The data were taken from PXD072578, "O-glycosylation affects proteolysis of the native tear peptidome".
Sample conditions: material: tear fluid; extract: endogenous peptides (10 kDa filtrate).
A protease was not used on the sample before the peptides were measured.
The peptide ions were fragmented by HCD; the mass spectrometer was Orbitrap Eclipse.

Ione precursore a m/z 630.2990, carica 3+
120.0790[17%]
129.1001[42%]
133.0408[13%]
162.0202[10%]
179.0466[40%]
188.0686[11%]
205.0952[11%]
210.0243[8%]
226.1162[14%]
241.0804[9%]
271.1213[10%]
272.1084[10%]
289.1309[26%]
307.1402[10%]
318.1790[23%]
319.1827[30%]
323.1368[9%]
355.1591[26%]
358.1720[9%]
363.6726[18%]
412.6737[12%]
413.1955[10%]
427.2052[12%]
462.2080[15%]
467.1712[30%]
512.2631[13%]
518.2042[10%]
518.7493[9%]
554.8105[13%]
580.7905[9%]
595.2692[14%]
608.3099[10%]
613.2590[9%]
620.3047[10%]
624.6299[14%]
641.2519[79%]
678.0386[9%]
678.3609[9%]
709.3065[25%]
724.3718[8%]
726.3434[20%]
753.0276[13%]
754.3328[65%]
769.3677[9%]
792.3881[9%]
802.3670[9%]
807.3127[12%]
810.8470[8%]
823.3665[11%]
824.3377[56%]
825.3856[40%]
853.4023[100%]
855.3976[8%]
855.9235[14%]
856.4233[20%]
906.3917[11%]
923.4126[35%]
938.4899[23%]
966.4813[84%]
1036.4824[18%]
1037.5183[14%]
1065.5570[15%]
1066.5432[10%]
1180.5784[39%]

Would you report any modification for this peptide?
Yes, cyclisation to pyroglutamate on the N-terminus, carbamidomethylation on C13 and carbamidomethylation on C15.

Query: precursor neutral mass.
Take the m/z, subtract 1.00728, multiply what remains by 3, and you get 1887.875 Da.

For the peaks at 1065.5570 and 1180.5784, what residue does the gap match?
That is a gap of 115.0214, so it matches aspartate (D) (residue mass 115.0269).

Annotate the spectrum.
imm(C(cam)) 133.04, y1 179.05, b2 241.08, y2-H2O 289.13, y2 307.14, y5^2 355.16, int(DNK) 358.17, y6^2 412.67, b7^2 427.21, y7^2 462.21, y3 467.17, int(DNKC[Carbamidomethyl]) 518.20, y8^2 518.75, y4 595.27, a5 613.26, p-NH3^3 624.63, b5 641.25, y5 709.31, a6 726.34, b6 754.33, y6-NH3 807.31, y6 824.34, b7 853.40, b14^2 855.92, b14^2 iso1 856.42, y7-NH3 906.39, y7 923.41, a8 938.49, b8 966.48, y8 1036.48, b9 1065.56, b10 1180.58

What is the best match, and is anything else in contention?
[Gln->pyro-Glu]-QEDERIVLVDNKC[Carbamidomethyl]KC[Carbamidomethyl]
Confidence: 99%
Could also be: none

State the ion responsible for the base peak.
Peak at m/z 853.4023, assigned b7: the first 7 residues (QEDERIV), charge 1+.